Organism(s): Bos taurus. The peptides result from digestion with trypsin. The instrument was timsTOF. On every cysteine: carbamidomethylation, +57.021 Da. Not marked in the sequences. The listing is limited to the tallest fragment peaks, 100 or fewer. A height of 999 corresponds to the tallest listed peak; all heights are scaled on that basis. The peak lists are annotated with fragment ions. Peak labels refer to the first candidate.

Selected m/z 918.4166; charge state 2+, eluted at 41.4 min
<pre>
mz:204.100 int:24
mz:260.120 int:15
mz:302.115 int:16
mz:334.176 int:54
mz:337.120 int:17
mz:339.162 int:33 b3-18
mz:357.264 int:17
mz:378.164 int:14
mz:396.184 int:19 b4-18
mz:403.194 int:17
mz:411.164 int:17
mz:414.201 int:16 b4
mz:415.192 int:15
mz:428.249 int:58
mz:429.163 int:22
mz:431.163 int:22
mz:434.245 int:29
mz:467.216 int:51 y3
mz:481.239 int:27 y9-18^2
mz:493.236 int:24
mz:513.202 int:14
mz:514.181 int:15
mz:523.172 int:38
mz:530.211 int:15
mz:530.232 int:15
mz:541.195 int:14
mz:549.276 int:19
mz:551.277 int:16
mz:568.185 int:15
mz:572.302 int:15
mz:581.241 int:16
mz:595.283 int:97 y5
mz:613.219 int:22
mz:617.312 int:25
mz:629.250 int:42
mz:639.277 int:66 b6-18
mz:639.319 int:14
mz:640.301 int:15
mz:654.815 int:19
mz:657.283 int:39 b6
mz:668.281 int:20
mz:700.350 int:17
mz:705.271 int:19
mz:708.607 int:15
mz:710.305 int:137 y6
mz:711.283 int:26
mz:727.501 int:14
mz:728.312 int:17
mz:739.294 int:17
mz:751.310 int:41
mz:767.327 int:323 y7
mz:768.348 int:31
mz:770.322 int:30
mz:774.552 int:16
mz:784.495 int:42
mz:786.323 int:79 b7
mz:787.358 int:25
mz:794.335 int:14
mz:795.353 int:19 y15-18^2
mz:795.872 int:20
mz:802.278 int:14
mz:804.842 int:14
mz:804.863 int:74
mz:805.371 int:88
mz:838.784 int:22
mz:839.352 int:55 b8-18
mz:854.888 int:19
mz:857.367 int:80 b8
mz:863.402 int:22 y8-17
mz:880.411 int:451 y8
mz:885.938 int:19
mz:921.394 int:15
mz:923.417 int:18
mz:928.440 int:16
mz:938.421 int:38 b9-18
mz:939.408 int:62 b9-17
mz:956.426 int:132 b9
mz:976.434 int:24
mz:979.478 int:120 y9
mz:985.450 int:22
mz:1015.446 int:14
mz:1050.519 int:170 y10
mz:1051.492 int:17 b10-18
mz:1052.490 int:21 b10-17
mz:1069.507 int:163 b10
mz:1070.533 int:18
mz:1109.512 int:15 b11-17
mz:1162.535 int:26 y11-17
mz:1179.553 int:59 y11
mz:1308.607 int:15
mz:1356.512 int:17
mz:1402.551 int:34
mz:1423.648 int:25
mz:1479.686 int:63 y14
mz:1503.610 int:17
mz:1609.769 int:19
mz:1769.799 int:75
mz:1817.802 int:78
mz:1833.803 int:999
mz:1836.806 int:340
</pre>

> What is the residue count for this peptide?
Residues: 17.

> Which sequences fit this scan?
#1 EVQGDQEAVLGDGAEYR - 99%

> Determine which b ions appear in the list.
b4, b6, b7, b8, b9 and b10.

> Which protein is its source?
NLR family pyrin domain containing 14 (NLRP14, A0A3Q1LRH3), residues 112 to 128.

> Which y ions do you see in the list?
y3, y5, y6, y7, y8, y9, y10, y11 and y14.

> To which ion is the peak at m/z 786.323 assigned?
It is b7 at m/z 786.323: the first 7 residues (EVQGDQE), charge 1+.